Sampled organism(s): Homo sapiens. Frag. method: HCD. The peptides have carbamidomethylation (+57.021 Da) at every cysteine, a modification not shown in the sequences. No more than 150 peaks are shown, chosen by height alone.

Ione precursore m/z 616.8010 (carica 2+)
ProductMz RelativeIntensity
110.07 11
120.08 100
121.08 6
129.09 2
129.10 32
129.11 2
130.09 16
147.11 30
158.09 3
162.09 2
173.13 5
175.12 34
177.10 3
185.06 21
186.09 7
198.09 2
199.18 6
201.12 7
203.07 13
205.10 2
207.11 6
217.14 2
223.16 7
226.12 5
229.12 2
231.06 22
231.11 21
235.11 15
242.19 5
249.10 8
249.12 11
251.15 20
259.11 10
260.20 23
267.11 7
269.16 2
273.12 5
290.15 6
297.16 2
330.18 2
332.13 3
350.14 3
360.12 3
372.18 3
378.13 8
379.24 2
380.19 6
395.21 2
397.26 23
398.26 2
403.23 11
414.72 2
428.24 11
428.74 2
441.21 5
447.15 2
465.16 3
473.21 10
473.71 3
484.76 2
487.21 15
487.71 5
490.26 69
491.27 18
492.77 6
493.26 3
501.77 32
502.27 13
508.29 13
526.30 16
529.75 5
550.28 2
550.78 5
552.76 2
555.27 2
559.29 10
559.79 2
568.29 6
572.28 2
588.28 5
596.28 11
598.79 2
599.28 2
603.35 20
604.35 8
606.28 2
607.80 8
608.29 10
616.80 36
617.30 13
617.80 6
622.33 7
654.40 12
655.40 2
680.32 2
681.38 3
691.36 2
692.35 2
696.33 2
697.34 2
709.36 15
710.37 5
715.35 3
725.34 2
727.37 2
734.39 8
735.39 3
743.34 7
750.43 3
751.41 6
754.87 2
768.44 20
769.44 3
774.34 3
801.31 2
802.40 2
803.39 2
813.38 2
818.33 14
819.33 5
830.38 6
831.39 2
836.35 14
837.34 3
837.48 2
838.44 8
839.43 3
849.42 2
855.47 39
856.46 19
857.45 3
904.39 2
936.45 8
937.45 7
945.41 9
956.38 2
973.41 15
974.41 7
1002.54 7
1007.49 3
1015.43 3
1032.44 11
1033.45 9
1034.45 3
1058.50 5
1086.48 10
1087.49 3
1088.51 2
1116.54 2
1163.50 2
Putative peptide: DDFSNKEHLK
Confidence: secure, 99%
Modified residues: none
Protein: N-acetylgalactosaminyltransferase 7 (GALNT7, Q86SF2)
Protein positions: 246-255
Protein's organism: Homo sapiens
What each peak is: 120.08 Imm-F, 855.47 y(7), 616.80 precursor 2+, 501.77 y(8) 2+, 129.10 y(1)-H2O, 147.11 y(1), 260.20 y(2), 397.26 y(3), 231.06 b(2), 251.15 int HL, 768.44 y(6), 130.09 y(1)-NH3, 526.30 y(4), 973.41 b(8), 235.11 int FS, 487.21 b(8) 2+, 836.35 b(7), 818.33 b(7)-H2O, 617.30 precursor 2+ isotope, 502.27 y(8) 2+ isotope, 203.07 a(2), 508.29 y(4)-H2O, 654.40 y(5), 110.07 Imm-H, 428.24 y(7) 2+, 559.29 y(9) 2+, 1086.48 b(9), 608.29 precursor-NH3 2+, 945.41 a(8), 838.44 y(7)-NH3, 378.13 b(3), 607.80 precursor-H2O 2+, 249.10 int EH-H2O, 223.16 int HL-CO, 1002.54 y(8), 974.41 b(8) isotope, 267.11 int EH, 207.11 int FS-CO, 380.19 int EHL, 617.80 precursor 2+ 2nd isotope, 121.08 Imm-F isotope, 751.41 y(6)-NH3, 492.77 y(8)-H2O 2+, 819.33 b(7)-H2O isotope, 242.19 y(2)-H2O, 550.78 y(9)-NH3 2+, 1058.50 a(9), 487.71 b(8) 2+ isotope, 360.12 b(3)-H2O, 769.44 y(6) isotope, 750.43 y(6)-H2O, 465.16 b(4), 350.14 a(3), 1087.49 b(9) isotope, 493.26 y(8)-NH3 2+, 395.21 int KEH, 956.38 b(8)-NH3, 330.18 int SNK, 1088.51 b(9) 2nd isotope, 655.40 y(5) isotope, 559.79 y(9) 2+ isotope, 550.28 y(9)-H2O 2+, 379.24 y(3)-H2O, 447.15 b(4)-H2O, 428.74 y(7) 2+ isotope, 398.26 y(3) isotope
Likely interfering peptide: EFGFNM(+15.99)VASDMISLDR (3+, m/z 616.62): 175.12 y(1), 290.15 y(2), 403.23 y(3), 490.26 y(4), 603.35 y(5), 734.39 y(6), 849.42 y(7), 936.45 y(8), 1007.49 y(9)